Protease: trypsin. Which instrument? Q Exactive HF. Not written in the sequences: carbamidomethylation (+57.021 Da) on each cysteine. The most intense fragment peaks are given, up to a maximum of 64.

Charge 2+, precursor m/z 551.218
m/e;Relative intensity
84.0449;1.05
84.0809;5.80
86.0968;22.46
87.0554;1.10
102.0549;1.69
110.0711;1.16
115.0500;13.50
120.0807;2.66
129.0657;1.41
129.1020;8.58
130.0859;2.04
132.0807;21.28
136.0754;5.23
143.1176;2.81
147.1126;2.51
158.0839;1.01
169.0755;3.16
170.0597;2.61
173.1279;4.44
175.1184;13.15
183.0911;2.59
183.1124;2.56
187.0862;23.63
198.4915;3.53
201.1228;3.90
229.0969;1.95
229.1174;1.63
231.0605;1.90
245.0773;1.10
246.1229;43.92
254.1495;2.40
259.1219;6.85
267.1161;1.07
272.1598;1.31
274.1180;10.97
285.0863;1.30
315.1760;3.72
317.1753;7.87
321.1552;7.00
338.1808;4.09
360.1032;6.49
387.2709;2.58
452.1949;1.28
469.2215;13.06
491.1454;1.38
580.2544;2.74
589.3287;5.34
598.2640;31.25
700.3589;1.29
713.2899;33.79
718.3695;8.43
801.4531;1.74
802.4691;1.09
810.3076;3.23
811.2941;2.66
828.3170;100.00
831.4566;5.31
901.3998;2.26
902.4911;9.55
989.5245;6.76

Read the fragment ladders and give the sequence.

Precursor neutral mass is 1100.421 Da (m/z 551.218, charge state 2+).

Reading from the C-terminal end, the y series starts at water plus a proton (19.018):
y1 175.1184: +156.1006 = R
y2 338.1808: +163.0624 = Y
y3 469.2215: +131.0407 = M
y4 598.2640: +129.0425 = E
y5 713.2899: +115.0259 = D
y6 828.3170: +115.0271 = D
Subtracting the last y ion from MH+: 273.11 = a gap (could be C(+57.02) + L/I, or S + W, in either order)

Result: <273.11>DDEMYR, incomplete where a mass is shown.

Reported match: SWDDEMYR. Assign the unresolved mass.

SW weighs 273.111, for the gap of 273.11.
Peptide mass: 1100.423 Da (calculated).

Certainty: very strong
Explained peaks: immonium E-H2O (84.0449), immonium E (102.0549), immonium Y (136.0754), y1 (175.1184), int. DD (231.0605), int. DE (245.0773), a2 (246.1229), b2 (274.1180), y2-NH3 (321.1552), y2 (338.1808), int. DDE (360.1032), y3-NH3 (452.1949), y3 (469.2215), int. DDEM (491.1454), y4-H2O (580.2544), y4 (598.2640), y5 (713.2899), y6-H2O (810.3076), y6-NH3 (811.2941), y6 (828.3170)
Apparently also in the isolation window: ISALESDIVR [z=2] - b2 (201.1228), b3 (272.1598), y3 (387.2709), y5 (589.3287), y6 (718.3695), y7 (831.4566), y8 (902.4911), y9 (989.5245)